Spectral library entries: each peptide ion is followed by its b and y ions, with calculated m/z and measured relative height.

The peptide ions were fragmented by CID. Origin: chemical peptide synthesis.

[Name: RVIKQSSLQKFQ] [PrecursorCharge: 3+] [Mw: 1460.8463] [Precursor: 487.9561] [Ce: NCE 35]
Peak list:
147.076|10 "y(1)"
185.134|5 "b(3)²⁺"
211.624|5 "y(3)²⁺"
249.182|5 "b(4)²⁺"
256.177|8 "b(2)"
294.145|22 "y(2)"
313.211|24 "b(5)²⁺"
332.195|5 "y(5)²⁺"
356.727|17 "b(6)²⁺"
369.261|59 "b(3)"
400.243|16 "b(7)²⁺"
419.227|5 "y(7)²⁺"
422.240|29 "y(3)"
456.785|89 "b(8)²⁺"
497.356|67 "b(4)"
520.814|29 "b(9)²⁺"
547.304|14 "y(9)²⁺"
550.298|43 "y(4)"
584.862|33 "b(10)²⁺"
625.414|14 "b(5)"
653.380|6 "y(11)²⁺"
658.396|100 "b(11)²⁺"
663.382|33 "y(5)"
712.446|3 "b(6)"
750.414|22 "y(6)"
837.446|30 "y(7)"
912.562|3 "b(8)"
965.505|2 "y(8)"
1040.621|3 "b(9)"
$$$$

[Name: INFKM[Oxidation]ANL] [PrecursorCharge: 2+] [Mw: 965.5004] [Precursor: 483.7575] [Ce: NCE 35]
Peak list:
228.134|51 "b(2)"
246.145|9 "y(2)"
361.189|3 "b(6)²⁺"
370.194|5 "y(6)²⁺"
375.203|18 "b(3)"
418.210|64 "b(7)²⁺"
427.215|18 "y(7)²⁺"
464.217|4 "y(4)"
503.298|3 "b(4)"
592.312|33 "y(5)"
650.333|3 "b(5)"
721.370|19 "b(6)"
739.381|100 "y(6)"
835.413|17 "b(7)"
853.424|19 "y(7)"
$$$$

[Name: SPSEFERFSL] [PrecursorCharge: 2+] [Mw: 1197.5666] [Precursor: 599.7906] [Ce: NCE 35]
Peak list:
185.092|10 "b(2)"
219.134|16 "y(2)"
272.124|4 "b(3)"
366.202|10 "y(3)"
399.711|5 "y(6)²⁺"
401.167|22 "b(4)"
417.193|6 "b(7)²⁺"
490.727|17 "b(8)²⁺"
507.748|14 "y(8)²⁺"
522.303|29 "y(4)"
534.243|100 "b(9)²⁺"
548.235|16 "b(5)"
556.275|50 "y(9)²⁺"
651.346|42 "y(5)"
677.278|12 "b(6)"
798.414|89 "y(6)"
833.379|27 "b(7)"
927.457|20 "y(7)"
980.447|33 "b(8)"
1014.489|35 "y(8)"
1067.479|12 "b(9)"
1111.542|2 "y(9)"
$$$$

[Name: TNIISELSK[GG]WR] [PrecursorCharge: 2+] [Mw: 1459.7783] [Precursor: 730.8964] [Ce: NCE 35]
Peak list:
216.098|13 "b(2)"
329.182|36 "b(3)"
361.198|41 "y(2)"
442.266|15 "b(4)"
466.751|1 "y(6)²⁺"
510.267|2 "y(7)²⁺"
529.298|6 "b(5)"
550.801|1 "b(9)²⁺"
566.809|4 "y(8)²⁺"
603.336|42 "y(3)"
623.351|27 "y(9)²⁺"
643.841|1 "b(10)²⁺"
658.341|12 "b(6)"
680.373|4 "y(10)²⁺"
690.368|74 "y(4)"
771.425|18 "b(7)"
803.452|40 "y(5)"
858.457|10 "b(8)"
932.495|25 "y(6)"
1019.527|100 "y(7)"
1100.595|19 "b(9)"
1132.611|39 "y(8)"
1245.695|6 "y(9)"
1286.674|13 "b(10)"
$$$$

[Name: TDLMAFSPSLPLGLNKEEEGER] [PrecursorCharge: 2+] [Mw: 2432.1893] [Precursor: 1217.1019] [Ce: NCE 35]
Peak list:
361.183|2 "y(3)"
490.226|3 "y(4)"
532.244|2 "b(5)"
619.268|7 "y(5)"
679.312|3 "b(6)"
685.849|5 "y(12)²⁺"
742.391|1 "y(13)²⁺"
748.311|8 "y(6)"
766.344|3 "b(7)"
785.907|1 "y(14)²⁺"
834.434|11 "y(15)²⁺"
876.406|5 "y(7)"
877.950|11 "y(16)²⁺"
950.429|2 "b(9)"
951.484|9 "y(17)²⁺"
987.002|9 "y(18)²⁺"
990.449|9 "y(8)"
1052.523|6 "y(19)²⁺"
1063.513|5 "b(10)"
1103.533|3 "y(9)"
1109.065|47 "y(20)²⁺"
1160.554|18 "y(10)"
1166.578|3 "y(21)²⁺"
1273.650|4 "b(12)"
1370.691|100 "y(12)"
1483.775|9 "y(13)"
1570.807|8 "y(14)"
1667.860|76 "y(15)"
1754.892|28 "y(16)"
1814.936|4 "b(17)"
1901.960|11 "y(17)"
1943.978|3 "b(18)"
1972.997|5 "y(18)"
$$$$

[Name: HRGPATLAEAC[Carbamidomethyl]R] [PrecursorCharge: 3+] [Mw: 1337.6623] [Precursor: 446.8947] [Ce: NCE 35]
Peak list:
175.119|5 "y(1)"
260.143|5 "b(5)²⁺"
294.167|3 "b(2)"
303.637|8 "y(5)²⁺"
310.667|23 "b(6)²⁺"
335.150|8 "y(2)"
351.189|2 "b(3)"
360.179|7 "y(6)²⁺"
367.209|77 "b(7)²⁺"
402.727|100 "b(8)²⁺"
406.187|42 "y(3)"
410.703|3 "y(7)²⁺"
467.249|27 "b(9)²⁺"
502.767|8 "b(10)²⁺"
519.279|8 "b(5)"
523.258|2 "y(10)²⁺"
535.229|72 "y(4)"
582.783|3 "b(11)²⁺"
601.309|2 "y(11)²⁺"
606.266|93 "y(5)"
620.326|13 "b(6)"
719.350|10 "y(6)"
733.410|12 "b(7)"
804.448|3 "b(8)"
820.398|2 "y(7)"
$$$$

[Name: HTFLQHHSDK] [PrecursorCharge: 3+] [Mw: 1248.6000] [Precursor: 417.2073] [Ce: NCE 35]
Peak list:
147.113|13 "y(1)"
239.114|9 "b(2)"
243.619|9 "y(4)²⁺"
312.148|22 "y(5)²⁺"
349.172|9 "y(3)"
382.696|9 "b(6)²⁺"
386.182|9 "b(3)"
451.225|9 "b(7)²⁺"
486.231|30 "y(4)"
494.741|9 "b(8)²⁺"
499.266|9 "b(4)"
506.254|22 "y(8)²⁺"
552.255|100 "b(9)²⁺"
556.778|61 "y(9)²⁺"
623.290|13 "y(5)"
627.325|17 "b(5)"
764.384|4 "b(6)"
$$$$